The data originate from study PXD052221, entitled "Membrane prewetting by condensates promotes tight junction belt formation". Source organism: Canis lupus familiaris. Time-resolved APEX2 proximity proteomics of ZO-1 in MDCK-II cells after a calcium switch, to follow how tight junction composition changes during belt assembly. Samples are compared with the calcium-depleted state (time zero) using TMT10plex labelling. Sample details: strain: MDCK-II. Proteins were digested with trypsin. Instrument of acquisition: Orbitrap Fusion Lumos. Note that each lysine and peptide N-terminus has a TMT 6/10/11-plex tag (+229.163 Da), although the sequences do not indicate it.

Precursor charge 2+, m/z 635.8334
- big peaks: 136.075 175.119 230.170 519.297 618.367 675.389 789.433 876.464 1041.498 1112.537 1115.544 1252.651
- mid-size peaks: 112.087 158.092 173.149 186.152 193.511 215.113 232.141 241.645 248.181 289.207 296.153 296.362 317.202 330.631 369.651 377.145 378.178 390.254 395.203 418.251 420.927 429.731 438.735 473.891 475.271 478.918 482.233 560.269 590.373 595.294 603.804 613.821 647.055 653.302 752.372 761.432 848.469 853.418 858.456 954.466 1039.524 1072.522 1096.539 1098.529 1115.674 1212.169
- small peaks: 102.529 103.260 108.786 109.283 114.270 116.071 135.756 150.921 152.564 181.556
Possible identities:
- STTVGNSYGR	0.99
Formula: C50[13C]4H88N15[15N]O19
Precursor mass error: +0.5 ppm
Bonds covered: 9 of 9
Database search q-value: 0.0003
Protein match: Family with sequence similarity 83 member B (FAM83B, A0A8C0NCG0)
Species: Canis lupus
Measured neutral mass: 1269.652 Da
Fragment matches: whole tag 230.170; b3 519.297; b7 876.464; y1 175.119; b6 789.433; b5 675.389; b4 618.367; immonium Y 136.075; y9 954.466; y8 853.418; y6 653.302; b7-18 858.456; y2-17 215.113; a7 848.469; a1 289.207; b1 317.202; y3 395.203; y1-17 158.092; a4 590.373; a6 761.432; y3-17 378.178; b8 1039.524; b9 1096.539; b2 418.251; immonium R-17 112.087; a2 390.254; y7 752.372; y2 232.141; y4 482.233